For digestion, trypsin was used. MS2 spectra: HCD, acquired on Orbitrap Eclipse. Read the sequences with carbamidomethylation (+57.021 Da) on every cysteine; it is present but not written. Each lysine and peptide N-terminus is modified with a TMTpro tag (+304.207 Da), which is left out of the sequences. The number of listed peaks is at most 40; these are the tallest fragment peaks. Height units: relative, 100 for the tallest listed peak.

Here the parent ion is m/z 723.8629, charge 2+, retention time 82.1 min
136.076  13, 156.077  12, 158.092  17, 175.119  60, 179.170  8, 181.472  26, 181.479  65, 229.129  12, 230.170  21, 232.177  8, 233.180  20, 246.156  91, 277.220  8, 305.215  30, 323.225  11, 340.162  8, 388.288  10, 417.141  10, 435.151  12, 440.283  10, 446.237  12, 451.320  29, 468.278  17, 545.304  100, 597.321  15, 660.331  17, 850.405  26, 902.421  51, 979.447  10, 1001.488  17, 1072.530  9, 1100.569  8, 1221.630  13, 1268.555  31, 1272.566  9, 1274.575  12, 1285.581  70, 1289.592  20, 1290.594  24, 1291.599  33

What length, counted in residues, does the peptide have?
The peptide has 9 residues.

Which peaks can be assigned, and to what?
175.119: y(1) +R | 246.156: y(2) +A | 446.237: y(4) +AE | 545.304: y(5) +V | 660.331: y(6) +D | 850.405: y(7) +W(+3.99) | 979.447: y(8) +E | 468.278: b(1) +Y | 597.321: b(2) +E | 902.421: b(4) +W(+3.99)D | 1001.488: b(5) +V | 1072.530: b(6) +A | 158.092: y(1)-NH3 | 229.129: y(2)-NH3 | 440.283: a(1) | 417.141: int. EW(+3.99)D-H2O | 435.151: int. EW(+3.99)D | 136.076: Imm-Y | 305.215: cleaved tag

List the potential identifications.
YEW(+3.99)DVAEAR 90%

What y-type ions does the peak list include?
y1, y2, y4, y5, y6, y7 and y8.

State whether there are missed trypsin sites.
There are none.

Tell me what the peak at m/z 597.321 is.
m/z 597.321 is identified as b(2), representing the first 2 residues (YE), charge 1+.